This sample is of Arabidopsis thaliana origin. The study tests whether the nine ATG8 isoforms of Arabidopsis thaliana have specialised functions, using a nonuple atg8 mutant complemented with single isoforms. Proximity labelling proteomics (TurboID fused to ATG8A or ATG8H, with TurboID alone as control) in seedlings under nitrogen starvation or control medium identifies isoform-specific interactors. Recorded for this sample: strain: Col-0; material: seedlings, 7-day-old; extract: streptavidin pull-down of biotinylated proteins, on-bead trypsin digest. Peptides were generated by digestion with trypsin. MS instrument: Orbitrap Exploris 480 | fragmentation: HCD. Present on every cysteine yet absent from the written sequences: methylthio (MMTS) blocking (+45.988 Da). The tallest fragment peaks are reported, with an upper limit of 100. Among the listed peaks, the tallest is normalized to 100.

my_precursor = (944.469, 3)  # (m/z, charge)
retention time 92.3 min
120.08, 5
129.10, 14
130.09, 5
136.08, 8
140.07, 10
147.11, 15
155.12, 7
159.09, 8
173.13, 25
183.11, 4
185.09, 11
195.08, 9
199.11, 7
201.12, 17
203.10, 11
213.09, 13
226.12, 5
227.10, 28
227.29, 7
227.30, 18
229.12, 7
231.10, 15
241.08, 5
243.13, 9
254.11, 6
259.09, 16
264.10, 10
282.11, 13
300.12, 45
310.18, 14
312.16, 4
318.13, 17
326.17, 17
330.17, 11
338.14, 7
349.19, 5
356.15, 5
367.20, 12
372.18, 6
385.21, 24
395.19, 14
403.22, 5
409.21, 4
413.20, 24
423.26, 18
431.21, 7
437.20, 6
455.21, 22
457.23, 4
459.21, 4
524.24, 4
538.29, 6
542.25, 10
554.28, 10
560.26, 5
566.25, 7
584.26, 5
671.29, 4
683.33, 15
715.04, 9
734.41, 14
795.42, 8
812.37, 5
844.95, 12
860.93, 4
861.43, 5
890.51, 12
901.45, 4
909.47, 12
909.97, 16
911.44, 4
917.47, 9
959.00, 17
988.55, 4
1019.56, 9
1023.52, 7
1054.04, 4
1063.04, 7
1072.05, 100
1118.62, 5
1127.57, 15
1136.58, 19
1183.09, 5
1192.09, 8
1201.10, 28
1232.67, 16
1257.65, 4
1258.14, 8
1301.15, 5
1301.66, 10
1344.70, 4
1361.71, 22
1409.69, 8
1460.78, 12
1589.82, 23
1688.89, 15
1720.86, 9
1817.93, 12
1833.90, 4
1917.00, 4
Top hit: ETSIEEPEVEVEVENVERPVDLYK
Confidence: secure, 99%
PTMs: none
Elemental formula: C123H195N29O47
Calculated mass: 2830.3760 Da
Intensity explained: 76%
Bonds covered: 22 of 23
Precursor neutral mass: 2830.385 Da
Interpreted peaks:
- y1-H2O, 129.10
- y1-NH3, 130.09
- Imm-Y, 136.08
- y1, 147.11
- SI-CO internal, 173.13
- SI-H2O internal, 183.11
- EP-CO internal, 199.11
- SI internal, 201.12
- a2, 203.10
- b2-H2O, 213.09
- EP internal, 227.10
- EV internal, 229.12
- b2, 231.10
- EE-H2O internal, 241.08
- IE internal, 243.13
- EE internal, 259.09
- b3-H2O, 300.12
- y2, 310.18
- PVD internal, 312.16
- b3, 318.13
- PEV internal, 326.17
- SIE internal, 330.17
- EEP-H2O internal, 338.14
- EEP internal, 356.15
- IEE internal, 372.18
- a4, 403.22
- b4-H2O, 413.20
- y3, 423.26
- b4, 431.21
- EPEV internal, 455.21
- EVEV internal, 457.23
- SIEE internal, 459.21
- y4, 538.29
- b5-H2O, 542.25
- PEVEV internal, 554.28
- b5, 560.26
- b6-H2O, 671.29
- PEVEVE internal, 683.33
- y6, 734.41
- y14++, 844.95
- y7, 890.51
- y23+++, 901.45
- y15++, 909.47
- y15++ 13C, 909.97
- y16++, 959.00
- y8, 1019.56
- y17++, 1023.52
- y18-H2O++, 1063.04
- y18++, 1072.05
- y9, 1118.62
- y19-H2O++, 1127.57
- y19++, 1136.58
- y20-H2O++, 1192.09
- y20++, 1201.10
- y10, 1232.67
- y22++, 1301.15
- y22++ 13C, 1301.66
- y11-NH3, 1344.70
- y11, 1361.71
- y12, 1460.78
- y13, 1589.82
- y14, 1688.89
- y15, 1817.93
- y16, 1917.00